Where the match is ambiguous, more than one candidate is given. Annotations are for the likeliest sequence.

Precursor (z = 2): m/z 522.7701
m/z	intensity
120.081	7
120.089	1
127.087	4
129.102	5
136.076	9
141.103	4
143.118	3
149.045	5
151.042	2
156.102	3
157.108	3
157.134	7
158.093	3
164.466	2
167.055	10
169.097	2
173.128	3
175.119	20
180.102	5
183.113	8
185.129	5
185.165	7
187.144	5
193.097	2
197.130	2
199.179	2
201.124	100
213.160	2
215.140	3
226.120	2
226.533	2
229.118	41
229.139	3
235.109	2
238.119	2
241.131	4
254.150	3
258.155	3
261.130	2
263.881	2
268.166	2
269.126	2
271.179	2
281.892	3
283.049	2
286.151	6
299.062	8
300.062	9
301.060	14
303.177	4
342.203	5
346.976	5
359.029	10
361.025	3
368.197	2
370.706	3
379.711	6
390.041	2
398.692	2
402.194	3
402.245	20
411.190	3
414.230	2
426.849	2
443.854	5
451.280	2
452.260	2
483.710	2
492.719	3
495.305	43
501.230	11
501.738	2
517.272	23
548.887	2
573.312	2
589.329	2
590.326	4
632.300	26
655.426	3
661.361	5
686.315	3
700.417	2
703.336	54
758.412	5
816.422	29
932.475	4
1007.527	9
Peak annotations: 201.12 a2 | 703.34 y6 | 229.12 b2 | 816.42 y7 | 632.30 y5 | 517.27 y4 | 175.12 y1 | 402.25 y3 | 157.13 LA-CO internal | 286.15 y2-NH3 | 342.20 b3 | 185.13 LA internal | 303.18 y2 | 158.09 y1-NH3 | 686.32 y6-NH3 | 157.11 y1-H2O
Best match: DLLADDVQR, 99%
Formula: C43H73N13O17 | Backbone bonds with an ion: 7 of 8 | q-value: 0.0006 | Organism: Salpingoeca rosetta | Precursor neutral mass: 1043.526 Da | Order not shown by the fragments: D1-L2

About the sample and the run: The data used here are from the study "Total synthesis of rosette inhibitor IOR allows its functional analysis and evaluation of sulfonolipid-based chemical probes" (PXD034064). The proteins had been digested by trypsin.